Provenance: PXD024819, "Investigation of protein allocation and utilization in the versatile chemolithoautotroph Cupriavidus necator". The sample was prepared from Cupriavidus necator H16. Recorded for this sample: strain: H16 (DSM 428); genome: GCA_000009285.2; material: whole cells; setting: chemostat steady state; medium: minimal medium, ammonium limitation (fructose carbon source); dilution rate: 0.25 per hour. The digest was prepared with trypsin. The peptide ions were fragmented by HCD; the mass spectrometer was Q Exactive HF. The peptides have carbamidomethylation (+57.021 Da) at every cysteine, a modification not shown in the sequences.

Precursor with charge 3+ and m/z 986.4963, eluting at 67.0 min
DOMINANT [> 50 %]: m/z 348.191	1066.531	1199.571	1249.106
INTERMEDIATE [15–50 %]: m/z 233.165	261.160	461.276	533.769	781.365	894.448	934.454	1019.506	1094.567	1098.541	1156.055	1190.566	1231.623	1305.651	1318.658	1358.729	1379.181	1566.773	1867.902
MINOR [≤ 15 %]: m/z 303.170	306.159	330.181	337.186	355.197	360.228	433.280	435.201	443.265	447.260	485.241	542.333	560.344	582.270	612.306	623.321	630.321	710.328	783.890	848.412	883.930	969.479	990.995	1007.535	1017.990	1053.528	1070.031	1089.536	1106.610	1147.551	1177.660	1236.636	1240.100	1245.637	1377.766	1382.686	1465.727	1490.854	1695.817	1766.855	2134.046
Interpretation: TVFIVSDGTGITAETFSHSILAQFEMR
Match probability: 99%
Close rivals: -
PTMs: none
Molecular formula: C132H205N33O42S
Theoretical neutral mass: 2956.4641 Da
Precursor error: +1.0 ppm
Bond coverage: 24 of 26
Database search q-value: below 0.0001
Observed mass: 2956.467 Da
Stretches of unproven order: T1-V2, M26-R27
Ions assigned: y2 306.16 | y3 435.20 | y4 582.27 | y5 710.33 | y6 781.37 | y7 894.45 | y8 1007.54 | y9 1094.57 | y10 1231.62 | y11 1318.66 | y12 1465.73 | y13 1566.77 | y13(2+) 783.89 | y14 1695.82 | y14(2+) 848.41 | y15 1766.86 | y15(2+) 883.93 | y16 1867.90 | y16(2+) 934.45 | y17(2+) 991.00 | y18(2+) 1019.51 | y19(2+) 1070.03 | y20(2+) 1098.54 | y21(2+) 1156.06 | y22(2+) 1199.57 | y23(2+) 1249.11 | y24(2+) 1305.65 | y25(2+) 1379.18 | b3 348.19 | b4 461.28 | b5 560.34 | y20-H2O(2+) 1089.54 | y21-NH3(2+) 1147.55 | y22-H2O(2+) 1190.57 | y23-H2O(2+) 1240.10 | b3-H2O 330.18 | b4-H2O 443.27 | b5-H2O 542.33 | a4 433.28 | int(FI-CO) 233.17 | int(FI) 261.16 | int(VFI) 360.23 | int(FIVS) 447.26